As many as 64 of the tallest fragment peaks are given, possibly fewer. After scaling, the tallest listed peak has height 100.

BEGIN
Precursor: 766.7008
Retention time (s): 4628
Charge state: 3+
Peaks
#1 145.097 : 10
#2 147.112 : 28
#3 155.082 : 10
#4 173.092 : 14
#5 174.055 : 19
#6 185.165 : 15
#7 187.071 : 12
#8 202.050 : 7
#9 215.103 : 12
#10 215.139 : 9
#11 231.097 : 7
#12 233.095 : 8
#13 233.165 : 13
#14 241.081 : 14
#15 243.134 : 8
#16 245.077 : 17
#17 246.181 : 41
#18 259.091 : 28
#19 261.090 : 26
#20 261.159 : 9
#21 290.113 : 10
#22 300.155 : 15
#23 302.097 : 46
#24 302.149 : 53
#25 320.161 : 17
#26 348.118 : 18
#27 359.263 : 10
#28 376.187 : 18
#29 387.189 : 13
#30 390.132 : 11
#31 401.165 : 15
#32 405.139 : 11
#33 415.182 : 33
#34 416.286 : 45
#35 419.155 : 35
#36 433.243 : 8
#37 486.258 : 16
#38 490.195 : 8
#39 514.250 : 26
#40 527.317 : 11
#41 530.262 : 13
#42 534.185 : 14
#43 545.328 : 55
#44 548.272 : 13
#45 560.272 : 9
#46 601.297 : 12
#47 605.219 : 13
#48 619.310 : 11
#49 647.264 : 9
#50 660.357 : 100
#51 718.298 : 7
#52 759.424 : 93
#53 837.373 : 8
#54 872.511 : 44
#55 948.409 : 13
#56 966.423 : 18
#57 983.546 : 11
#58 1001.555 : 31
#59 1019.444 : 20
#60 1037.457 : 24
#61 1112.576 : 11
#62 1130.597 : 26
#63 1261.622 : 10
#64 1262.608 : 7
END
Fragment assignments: 145.097: a2; 147.112: y1; 155.082: b2-H2O; 173.092: b2; 187.071: internal-DA; 215.103: internal-VD; 215.139: internal-EL-CO; 231.097: internal-EE-CO; 233.095: internal-ME-CO; 233.165: internal-FL-CO; 241.081: internal-EE-H2O; 243.134: internal-EL; 245.077: internal-DE; 246.181: y2; 259.091: internal-EE; 261.090: internal-ME; 261.159: internal-FL; 290.113: internal-AW(diox); 300.155: internal-LDA; 302.097: internal-DEG; 302.149: b3-H2O; 320.161: b3; 348.118: internal-W(diox)E; 359.263: y3; 376.187: internal-FLD; 390.132: internal-MEE; 401.165: internal-VDEG; 405.139: internal-DAW(diox); 415.182: internal-DEGL; 416.286: y4; 419.155: internal-AW(diox)E; 433.243: b4; 490.195: internal-AW(diox)EA; 527.317: y5-H2O; 530.262: b5-H2O; 534.185: internal-DAW(diox)E; 545.328: y5; 548.272: b5; 601.297: b6-H2O; 619.310: b6; 660.357: y6; 759.424: y7; 837.373: b7; 872.511: y8; 948.409: b8-H2O; 966.423: b8; 983.546: y9-H2O; 1001.555: y9; 1019.444: b9-H2O; 1037.457: b9; 1112.576: y10-H2O; 1130.597: y10; 1261.622: y11
Proposed peptides:
  ATFLDAW(diox)EAMEELVDEGLVK | probable
Error: +1.4 ppm
Matched intensity: 89%
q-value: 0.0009
Source protein: Aldo-keto reductase family 1 member B10 (AKR1B10, O60218)
Stretches of unproven order: A1-T2

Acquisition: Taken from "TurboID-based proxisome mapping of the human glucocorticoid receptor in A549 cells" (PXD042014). The analysed material came from Homo sapiens. Experimental condition: strain: A549; material: cells; extract: streptavidin pull-down of biotinylated proteins. Enzymatic digestion was performed using trypsin. Instrument: Q Exactive HF (fragmentation by HCD).